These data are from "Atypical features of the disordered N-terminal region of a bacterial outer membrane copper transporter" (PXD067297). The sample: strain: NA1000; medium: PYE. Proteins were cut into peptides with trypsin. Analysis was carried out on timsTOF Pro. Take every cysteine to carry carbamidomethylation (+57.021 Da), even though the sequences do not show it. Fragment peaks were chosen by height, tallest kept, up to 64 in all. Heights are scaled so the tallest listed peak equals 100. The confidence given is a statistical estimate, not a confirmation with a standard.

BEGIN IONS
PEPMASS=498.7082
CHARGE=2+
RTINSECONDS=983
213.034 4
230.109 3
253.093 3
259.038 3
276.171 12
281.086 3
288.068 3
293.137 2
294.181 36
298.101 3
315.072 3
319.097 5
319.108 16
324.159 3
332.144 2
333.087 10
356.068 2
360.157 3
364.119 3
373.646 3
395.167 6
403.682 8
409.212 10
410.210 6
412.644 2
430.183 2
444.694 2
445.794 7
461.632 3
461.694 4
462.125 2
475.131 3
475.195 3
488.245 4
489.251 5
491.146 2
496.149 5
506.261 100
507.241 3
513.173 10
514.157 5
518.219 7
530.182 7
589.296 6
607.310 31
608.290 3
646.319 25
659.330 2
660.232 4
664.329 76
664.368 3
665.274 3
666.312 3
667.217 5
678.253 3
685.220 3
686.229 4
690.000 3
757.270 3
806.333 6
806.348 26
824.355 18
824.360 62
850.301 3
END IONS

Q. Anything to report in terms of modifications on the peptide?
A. No, there is none to report.

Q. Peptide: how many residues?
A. It contains 9 residues.

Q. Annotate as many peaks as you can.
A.
276.171 → y2-H2O
294.181 → y2
315.072 → b3-H2O
319.108 → int CGT
324.159 → y6-NH3++
333.087 → b3
360.157 → int PDF
403.682 → y7-H2O++
409.212 → y3
488.245 → y4-H2O
506.261 → y4
589.296 → y5-H2O
607.310 → y5
646.319 → y6-H2O
664.329 → y6
685.220 → b7-H2O
806.348 → y7-H2O
824.360 → y7
850.301 → b8

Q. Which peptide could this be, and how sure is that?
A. GDCGTPDFK
Confidence in the match: firm, 99%

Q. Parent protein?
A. Superoxide dismutase [Cu-Zn] (sodC, P20379), residues 73 to 81.

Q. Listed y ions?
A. y2, y3, y4, y5, y6 and y7.